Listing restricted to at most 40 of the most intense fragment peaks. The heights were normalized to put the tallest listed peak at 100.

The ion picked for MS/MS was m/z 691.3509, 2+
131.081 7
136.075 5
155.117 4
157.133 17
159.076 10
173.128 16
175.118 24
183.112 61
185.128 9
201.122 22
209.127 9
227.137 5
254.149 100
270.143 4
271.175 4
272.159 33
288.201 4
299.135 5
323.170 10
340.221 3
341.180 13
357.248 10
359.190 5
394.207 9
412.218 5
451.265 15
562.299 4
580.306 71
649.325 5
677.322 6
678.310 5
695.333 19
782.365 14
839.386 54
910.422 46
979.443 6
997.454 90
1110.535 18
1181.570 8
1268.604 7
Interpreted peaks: 131.081 -> a2, 136.075 -> imm. Y, 159.076 -> b2, 175.118 -> y1, 678.310 -> b7
Candidate: TGGIYADSVLTER
Confidence: toss-up, 50%
Next best: TGIGYADSVLTER (toss-up, 40%)

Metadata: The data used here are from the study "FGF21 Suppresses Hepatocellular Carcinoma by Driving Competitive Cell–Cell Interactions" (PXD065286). Sample origin: Canis lupus familiaris. MDCK cells with Tet-induced Scrib shRNA, biotin-switch assay, S-nitrosylated cysteines labelled with iodoTMT, anti-FLAG immunoprecipitation of ASK1, tryptic digestion, LC-MS/MS on Q Exactive. Sample conditions: strain: MDCK; material: cells; genotype: FLAG-tagged ASK1 stable expression with tetracycline-inducible Scrib shRNA; extract: biotin switch, anti-FLAG immunoprecipitation of ASK1, trypsin digest. The enzyme used for digestion was trypsin. Measured on Q Exactive.